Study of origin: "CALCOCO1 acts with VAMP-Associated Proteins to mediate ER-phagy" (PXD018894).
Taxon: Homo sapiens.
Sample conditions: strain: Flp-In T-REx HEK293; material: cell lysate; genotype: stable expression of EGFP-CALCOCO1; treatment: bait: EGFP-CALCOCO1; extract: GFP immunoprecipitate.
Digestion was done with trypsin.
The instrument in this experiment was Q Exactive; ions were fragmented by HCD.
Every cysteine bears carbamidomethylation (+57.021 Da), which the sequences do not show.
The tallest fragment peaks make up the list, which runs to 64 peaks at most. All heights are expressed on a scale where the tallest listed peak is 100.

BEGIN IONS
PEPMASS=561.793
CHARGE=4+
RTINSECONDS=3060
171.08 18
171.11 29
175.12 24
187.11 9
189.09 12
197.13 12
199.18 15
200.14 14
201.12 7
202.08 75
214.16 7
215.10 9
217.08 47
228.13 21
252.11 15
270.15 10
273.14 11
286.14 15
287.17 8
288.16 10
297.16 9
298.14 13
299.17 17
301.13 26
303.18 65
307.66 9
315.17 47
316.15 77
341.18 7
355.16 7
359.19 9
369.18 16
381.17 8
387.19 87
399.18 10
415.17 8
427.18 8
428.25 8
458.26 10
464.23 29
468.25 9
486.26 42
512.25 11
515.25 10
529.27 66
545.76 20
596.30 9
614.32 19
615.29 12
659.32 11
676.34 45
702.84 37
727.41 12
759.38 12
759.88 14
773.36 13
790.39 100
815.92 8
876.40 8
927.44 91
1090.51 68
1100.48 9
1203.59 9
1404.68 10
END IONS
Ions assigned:
- 175.12: y(1) +R
- 303.18: y(2) +Q
- 529.27: y(4) +PE
- 676.34: y(5) +F
- 790.39: y(6) +N
- 927.44: y(7) +H
- 464.23: y(7)(2+)
- 1090.51: y(8) +Y
- 545.76: y(8)(2+)
- 1203.59: y(9) +I
- 659.32: y(10)(2+) +N
- 1404.68: y(11) +S
- 702.84: y(11)(2+)
- 759.38: y(12)(2+) +I
- 815.92: y(13)(2+) +I
- 217.08: b(2) +TD
- 316.15: b(3) +V
- 387.19: b(4) +A
- 486.26: b(5) +V
- 614.32: b(6) +Q
- 727.41: b(7) +I
- 512.25: y(4)-NH3
- 773.36: y(6)-NH3
- 298.14: b(3)-H2O
- 369.18: b(4)-H2O
- 468.25: b(5)-H2O
- 596.30: b(6)-H2O
- 189.09: a(2)
- 288.16: a(3)
- 359.19: a(4)
- 458.26: a(5)
- 171.11: int(VA)
- 187.11: int(DV-CO)
- 200.14: int(VQ-CO)
- 201.12: int(IS)
- 202.08: int(SN)
- 215.10: int(DV)
- 228.13: int(VQ)
- 252.11: int(HN)
- 273.14: int(YH-CO)
- 286.14: int(DVA)
- 297.16: int(ISN-H2O)
- 299.17: int(AVQ)
- 301.13: int(YH)
- 315.17: int(ISN)
- 355.16: int(PEQ)
- 399.18: int(HNF)
- 428.25: int(IISN)
- 759.88: y(12)(2+)+i
Call: TDVAVQIISNIYHNFPEQR
Certainty: 99%
Alternative assignments: none close
Modified residues: none
Chemical formula: C100H154N28O31
Theoretical neutral mass: 2243.1335 Da
Explained intensity: 90%
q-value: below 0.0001
From protein: RNA helicase aquarius (AQR, O60306)
Protein positions: 830-848
Protein's organism: Homo sapiens
Order not fixed by the main ion series: T1-D2, P16-E17